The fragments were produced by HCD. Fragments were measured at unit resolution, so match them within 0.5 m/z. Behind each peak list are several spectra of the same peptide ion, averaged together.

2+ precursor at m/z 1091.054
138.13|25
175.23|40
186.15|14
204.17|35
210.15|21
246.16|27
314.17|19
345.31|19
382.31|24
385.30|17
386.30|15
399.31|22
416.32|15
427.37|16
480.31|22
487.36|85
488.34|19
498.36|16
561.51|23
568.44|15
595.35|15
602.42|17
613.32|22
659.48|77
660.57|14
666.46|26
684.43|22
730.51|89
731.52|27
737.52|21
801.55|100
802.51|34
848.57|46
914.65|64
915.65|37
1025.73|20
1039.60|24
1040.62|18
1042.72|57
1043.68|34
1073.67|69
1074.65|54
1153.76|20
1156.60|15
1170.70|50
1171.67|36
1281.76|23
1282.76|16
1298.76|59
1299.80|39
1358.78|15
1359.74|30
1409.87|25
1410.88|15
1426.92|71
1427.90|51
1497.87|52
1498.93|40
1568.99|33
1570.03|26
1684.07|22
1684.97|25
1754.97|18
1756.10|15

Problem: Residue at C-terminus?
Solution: R (arginine).

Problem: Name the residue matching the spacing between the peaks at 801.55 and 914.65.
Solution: The step is 113.10; leucine or isoleucine (L/I) has residue mass 113.08 and matches it.

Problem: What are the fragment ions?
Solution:
y1	175.23
y2	246.16
y3	345.31
y4	416.32
y5	487.36
y6	602.42
y7	659.48
y8	730.51
y9	801.55
y10	914.65
y11	1042.72
y12	1170.70
y13	1298.76
y14	1426.92
y15	1497.87
y16	1568.99
y17	1684.07
y18	1754.97
b6	427.37
b7	498.36
b8	613.32
b9	684.43
y12-17	1153.76
y13-17	1281.76
y14-17	1409.87
b3-18	210.15
b7-18	480.31
b8-18	595.35
b9-18	666.46
b10-18	737.52
a6 or y4-17	399.31
y11-17 or y23-18^2	1025.73
y5 13C	488.34
y7 13C	660.57
y8 13C	731.52
y9 13C	802.51
y10 13C	915.65
y11 13C	1043.68
y12 13C	1171.67
y13-17 13C	1282.76
y13 13C	1299.80
y14-17 13C	1410.88
y14 13C	1427.90
y15 13C	1498.93
y16 13C	1570.03
y17 13C	1684.97
y18 13C	1756.10

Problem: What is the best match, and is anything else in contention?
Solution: LGGAGAADAAQQQQLAAGDAAVAR - 0.99